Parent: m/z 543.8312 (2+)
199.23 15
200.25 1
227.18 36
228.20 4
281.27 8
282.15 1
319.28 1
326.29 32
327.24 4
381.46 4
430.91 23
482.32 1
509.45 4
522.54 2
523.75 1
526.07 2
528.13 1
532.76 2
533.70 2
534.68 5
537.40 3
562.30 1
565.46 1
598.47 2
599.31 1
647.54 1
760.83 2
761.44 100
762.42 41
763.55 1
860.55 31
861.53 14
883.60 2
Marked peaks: {"y7": 761.44, "y7 13C": 762.42, "b2": 227.18, "b3": 326.29, "y8": 860.55, "y8^2": 430.91, "a2": 199.23, "y8 13C": 861.53, "y7^2": 381.46, "b8": 883.60}
Top candidate: LLVPVFVDGK
How sure: 99%
Modifications: none; Formula: C53H87N11O13; Calculated monoisotopic mass: 1085.6485 Da; Explained intensity: 85%; Backbone bonds with an ion: 3 of 9; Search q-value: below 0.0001; Order taken from the database: P4-D8, G9-K10

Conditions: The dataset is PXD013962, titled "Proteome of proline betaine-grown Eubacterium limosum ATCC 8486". This one is from Eubacterium limosum. The study asks which enzymes let the human gut acetogen Eubacterium limosum demethylate proline betaine to N-methyl proline. Cells grown on defined medium with proline betaine were profiled by proteomics, and the proteomes were compared with lactate-grown cells to find the proline betaine:tetrahydrofolate methyltransferase system. Conditions of this sample: strain: ATCC 8486; material: cells; medium: defined medium with 50 mM proline betaine; treatment: growth substrate proline betaine. Proteolysis was carried out with trypsin. The experiment used Orbitrap Fusion as its mass spectrometer. Low-resolution MS/MS; allow 0.5 m/z on fragment masses.